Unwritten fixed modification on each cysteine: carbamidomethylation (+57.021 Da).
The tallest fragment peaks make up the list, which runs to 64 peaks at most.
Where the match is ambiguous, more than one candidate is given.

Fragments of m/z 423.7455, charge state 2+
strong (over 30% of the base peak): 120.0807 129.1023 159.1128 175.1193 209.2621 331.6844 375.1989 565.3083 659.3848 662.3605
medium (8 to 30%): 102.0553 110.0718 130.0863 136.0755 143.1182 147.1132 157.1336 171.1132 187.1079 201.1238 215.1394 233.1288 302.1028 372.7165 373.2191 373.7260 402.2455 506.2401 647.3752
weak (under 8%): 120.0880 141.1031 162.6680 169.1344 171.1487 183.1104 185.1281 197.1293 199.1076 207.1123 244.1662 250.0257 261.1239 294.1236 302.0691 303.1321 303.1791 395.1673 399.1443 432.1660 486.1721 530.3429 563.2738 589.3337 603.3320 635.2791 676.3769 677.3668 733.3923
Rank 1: LAPYVQR [almost certain]
Elemental formula: C39H63N11O10
Mass error: +0.6 ppm
Explained intensity: 33%
Backbone bonds with an ion: 6 of 6
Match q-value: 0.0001
Protein: Nucleoid occlusion protein (BSQ49_10740, A0A3Q8CKW1)
Protein positions: 158-164
Taxon: Liquorilactobacillus hordei
Order not fixed by the main ion series: none
Peak labels: immonium Y (136.0755), a2 (157.1336), y1 (175.1193), b2 (185.1281), y2 (303.1791), y5(2+) (331.6844), y3 (402.2455), y4 (565.3083), y5 (662.3605), y6 (733.3923)

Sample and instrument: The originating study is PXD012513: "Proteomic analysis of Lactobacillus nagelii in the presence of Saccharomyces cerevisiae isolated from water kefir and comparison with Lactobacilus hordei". The sample: organism: Liquorilactobacillus hordei; strain: TMW 1.1822; material: whole culture cells; treatment: none (single culture); time: 10 hour; medium: water kefir medium. The peptides come from proteins digested with trypsin. Spectra were recorded on Q Exactive HF using HCD fragmentation.